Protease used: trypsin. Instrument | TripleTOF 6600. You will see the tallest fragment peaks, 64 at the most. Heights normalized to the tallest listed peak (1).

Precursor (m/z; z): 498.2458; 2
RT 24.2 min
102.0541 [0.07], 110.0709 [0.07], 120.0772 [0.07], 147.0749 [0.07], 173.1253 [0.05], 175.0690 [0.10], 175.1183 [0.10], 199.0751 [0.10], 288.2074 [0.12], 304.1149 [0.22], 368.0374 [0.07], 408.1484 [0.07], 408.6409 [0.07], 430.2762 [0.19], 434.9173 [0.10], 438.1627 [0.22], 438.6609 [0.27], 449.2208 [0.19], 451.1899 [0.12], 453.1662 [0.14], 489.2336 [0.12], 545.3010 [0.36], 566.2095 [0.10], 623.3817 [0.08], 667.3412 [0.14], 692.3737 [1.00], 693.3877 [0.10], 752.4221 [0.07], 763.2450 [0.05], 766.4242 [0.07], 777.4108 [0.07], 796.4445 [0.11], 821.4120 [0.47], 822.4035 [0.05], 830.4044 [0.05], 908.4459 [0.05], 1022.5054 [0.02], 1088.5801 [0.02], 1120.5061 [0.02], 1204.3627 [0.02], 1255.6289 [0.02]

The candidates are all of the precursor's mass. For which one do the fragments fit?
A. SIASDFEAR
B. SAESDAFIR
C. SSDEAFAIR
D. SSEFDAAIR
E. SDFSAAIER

Candidate D: SSEFDAAIR.

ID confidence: high, 99%
Assigned peaks:
y1: 175.1183
y2: 288.2074
y4: 430.2762
y5: 545.3010
y6: 692.3737
y7: 821.4120
y8: 908.4459
b2: 175.0690
b3: 304.1149
b4: 451.1899
b5: 566.2095
a2: 147.0749
parent-18^2: 489.2336
E immonium: 102.0541